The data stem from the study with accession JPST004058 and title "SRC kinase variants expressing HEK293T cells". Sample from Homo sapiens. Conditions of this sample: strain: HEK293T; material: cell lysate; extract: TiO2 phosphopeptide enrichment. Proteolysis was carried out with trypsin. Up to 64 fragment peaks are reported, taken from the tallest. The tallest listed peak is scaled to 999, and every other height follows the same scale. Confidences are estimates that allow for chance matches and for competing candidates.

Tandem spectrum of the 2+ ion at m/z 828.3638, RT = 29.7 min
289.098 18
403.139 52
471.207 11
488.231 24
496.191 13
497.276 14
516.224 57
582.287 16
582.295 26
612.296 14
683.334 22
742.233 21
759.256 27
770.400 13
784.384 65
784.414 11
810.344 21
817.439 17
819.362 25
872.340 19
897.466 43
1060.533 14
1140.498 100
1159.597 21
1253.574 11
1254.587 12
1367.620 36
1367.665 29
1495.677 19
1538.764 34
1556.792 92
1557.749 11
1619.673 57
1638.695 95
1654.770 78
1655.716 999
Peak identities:
582.287,y6
683.334,y7
784.384,y8
897.466,y9
1140.498,y10
1253.574,y11
1367.620,y12
1495.677,y13
289.098,b2
403.139,b3
516.224,b4
759.256,b5
872.340,b6
742.233,b5-NH3
488.231,a4
819.362,p-H2O(2+)
1655.716,p
1254.587,y11 isotope
Rank 1: C(cam)QNIY(ph)LTTGYAGSK, 99%
Molecular formula: C68H107N18O26PS | Monoisotopic mass: 1654.7062 Da | Precursor error: +4.1 ppm | Intensity explained: 73% | Protein: NF-kappa-B-repressing factor (NKRF, O15226) | Residues: 246-259 | Taxon: Homo sapiens | Neutral mass: 1654.713 Da